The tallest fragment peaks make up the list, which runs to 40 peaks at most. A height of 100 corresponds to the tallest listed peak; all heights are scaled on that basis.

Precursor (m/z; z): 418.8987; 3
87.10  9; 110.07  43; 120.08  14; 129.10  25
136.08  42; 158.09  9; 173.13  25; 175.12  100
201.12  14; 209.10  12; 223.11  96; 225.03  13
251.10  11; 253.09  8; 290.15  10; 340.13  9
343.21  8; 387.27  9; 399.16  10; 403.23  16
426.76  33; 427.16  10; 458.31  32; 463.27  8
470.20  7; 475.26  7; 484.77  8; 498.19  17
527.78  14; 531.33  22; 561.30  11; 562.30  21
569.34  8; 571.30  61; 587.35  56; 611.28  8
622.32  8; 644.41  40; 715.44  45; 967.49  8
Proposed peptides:
1) ISSDHALKLDR [very high]
Modified residues: none
Molecular formula: C53H91N17O18
Theoretical neutral mass: 1253.6728 Da
Error: +1.2 ppm
Share of listed intensity explained: 55%
Bonds covered: 9 of 10
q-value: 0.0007
Neutral mass: 1253.674 Da
Peptide ends: one end was not made by the enzyme
Residues whose order the peaks leave open: S3-D4
Fragment annotation:
* 175.12 = y(1)
* 571.30 = y(10)++
* 715.44 = y(6)
* 110.07 = Imm-H
* 644.41 = y(5)
* 426.76 = y(7)++
* 173.13 = a(2)
* 531.33 = y(4)
* 562.30 = y(10)-H2O++
* 403.23 = y(3)
* 527.78 = y(9)++
* 201.12 = b(2)
* 209.10 = int(HA)
* 427.16 = int(SSDH)
* 290.15 = y(2)
* 158.09 = y(1)-NH3
* 253.09 = int(DH)
* 611.28 = b(6)
* 475.26 = y(8)-H2O++

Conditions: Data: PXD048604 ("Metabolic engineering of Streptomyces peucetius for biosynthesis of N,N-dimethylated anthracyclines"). Sample origin: Streptomyces peucetius subsp. caesius. Proteolytic enzyme: trypsin. Fragmentation: HCD; instrument: Q Exactive HF.